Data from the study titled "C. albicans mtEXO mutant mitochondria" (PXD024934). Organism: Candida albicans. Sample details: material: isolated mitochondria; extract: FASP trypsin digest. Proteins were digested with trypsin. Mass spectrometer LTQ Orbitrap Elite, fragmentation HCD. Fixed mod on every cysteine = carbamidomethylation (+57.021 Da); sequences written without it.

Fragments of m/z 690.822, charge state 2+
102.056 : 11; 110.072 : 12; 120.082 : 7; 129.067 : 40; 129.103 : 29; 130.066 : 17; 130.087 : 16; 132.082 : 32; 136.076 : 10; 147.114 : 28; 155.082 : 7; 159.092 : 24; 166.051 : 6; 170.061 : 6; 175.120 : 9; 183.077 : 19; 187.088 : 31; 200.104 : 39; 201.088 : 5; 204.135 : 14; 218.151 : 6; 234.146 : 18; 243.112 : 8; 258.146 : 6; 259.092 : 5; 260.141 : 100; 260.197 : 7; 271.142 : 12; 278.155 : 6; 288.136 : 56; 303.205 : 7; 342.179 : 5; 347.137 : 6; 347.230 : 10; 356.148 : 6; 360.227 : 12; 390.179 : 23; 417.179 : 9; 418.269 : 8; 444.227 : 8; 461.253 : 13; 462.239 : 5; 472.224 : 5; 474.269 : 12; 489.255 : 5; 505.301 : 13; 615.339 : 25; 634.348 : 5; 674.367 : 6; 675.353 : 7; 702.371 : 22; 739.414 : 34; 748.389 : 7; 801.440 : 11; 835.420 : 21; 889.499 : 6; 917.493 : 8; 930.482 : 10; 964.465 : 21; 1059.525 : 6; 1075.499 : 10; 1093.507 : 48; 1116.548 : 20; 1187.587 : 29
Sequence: TWEESNESALSK 0.99
Mods: none | Molecular formula: C58H89N15O24 | Share of listed intensity explained: 42% | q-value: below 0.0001 | Protein: 4Fe-4S ferredoxin-type domain-containing protein (CAALFM_C109020WA, A0A1D8PEH4) | Order not shown by the fragments: T1-W2
Peak identities:
Imm-E: 102.056
y1-H2O: 129.103
y1-NH3: 130.087
y1: 147.114
Imm-W: 159.092
y2: 234.146
a2: 260.141
b2: 288.136
y3: 347.230
b3: 417.179
y4: 418.269
y5: 505.301
y6: 634.348
y7: 748.389
y8: 835.420
y9: 964.465
y10-H2O: 1075.499
y10: 1093.507